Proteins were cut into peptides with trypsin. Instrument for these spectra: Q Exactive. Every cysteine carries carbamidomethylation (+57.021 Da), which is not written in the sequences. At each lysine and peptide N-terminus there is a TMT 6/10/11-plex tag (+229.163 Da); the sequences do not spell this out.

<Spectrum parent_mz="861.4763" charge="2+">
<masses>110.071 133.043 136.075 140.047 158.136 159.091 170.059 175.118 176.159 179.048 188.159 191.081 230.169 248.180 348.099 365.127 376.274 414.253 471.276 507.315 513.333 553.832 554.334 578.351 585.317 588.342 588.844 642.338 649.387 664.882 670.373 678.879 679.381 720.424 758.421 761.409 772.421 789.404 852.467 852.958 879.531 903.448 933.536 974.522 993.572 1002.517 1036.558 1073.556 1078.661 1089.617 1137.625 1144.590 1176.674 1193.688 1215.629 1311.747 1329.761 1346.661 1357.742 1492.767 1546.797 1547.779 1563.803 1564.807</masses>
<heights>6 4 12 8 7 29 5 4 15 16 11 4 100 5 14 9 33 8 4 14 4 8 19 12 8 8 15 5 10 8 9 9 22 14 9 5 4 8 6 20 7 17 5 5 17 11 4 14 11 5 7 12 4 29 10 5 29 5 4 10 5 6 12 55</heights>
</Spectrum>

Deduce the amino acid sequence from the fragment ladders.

The precursor's neutral mass is 1720.938 Da, given m/z 861.4763 and charge 2+.

y series, C-terminal end first, starting from the mass of water plus a proton (19.018):
y1 376.274: +357.256 = K(+229.16)
y2 507.315: +131.041 = M
y3 578.351: +71.036 = A
y4 649.387: +71.036 = A
y5 720.424: +71.037 = A
y7 933.536: +213.112 = a gap that may be G + R, or N + V (this step gives no order)
y9 1137.625: +204.089 = a gap that may be F + G (this step gives no order)
MH+ exceeds the last y ion by 584.32, corresponding to an unassigned stretch

The b series goes from the N-terminus, and its starting value is a proton (1.007):
b2 414.253: +413.246 = a gap that may be P + S, after taking off the terminal +229.16 (this step gives no order)
b3 471.276: +57.023 = G
b4 585.317: +114.041 = N
b5 642.338: +57.021 = G
b6 789.404: +147.066 = F
b7 903.448: +114.044 = N
b8 1002.517: +99.069 = V
b9 1073.556: +71.039 = A
b10 1144.590: +71.034 = A
b11 1215.629: +71.039 = A
b12 1346.661: +131.032 = M
Gap between the last b ion and the whole peptide (MH+, less water): 357.27 = K(+229.16)

Combined: {413.246}GNGFNVAAAMK. These steps give only the mass of each gap.

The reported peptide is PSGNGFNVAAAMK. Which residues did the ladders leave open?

413.246 = [+229.1629]-PS (calculated 413.248)
Its calculated mass is 1720.934 Da, and the precursor gives 1720.938.

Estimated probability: 99%
Labelled peaks: 230.169 = intact tag; 376.274 = y1+; 414.253 = b2+; 471.276 = b3+; 507.315 = y2+; 578.351 = y3+; 585.317 = b4+; 642.338 = b5+; 649.387 = y4+; 720.424 = y5+; 761.409 = a6+; 789.404 = b6+; 852.467 = precursor-H2O++; 852.958 = precursor-NH3++; 903.448 = b7+; 933.536 = y7+; 974.522 = a8+; 1002.517 = b8+; 1073.556 = b9+; 1137.625 = y9+; 1144.590 = b10+; 1215.629 = b11+; 1346.661 = b12+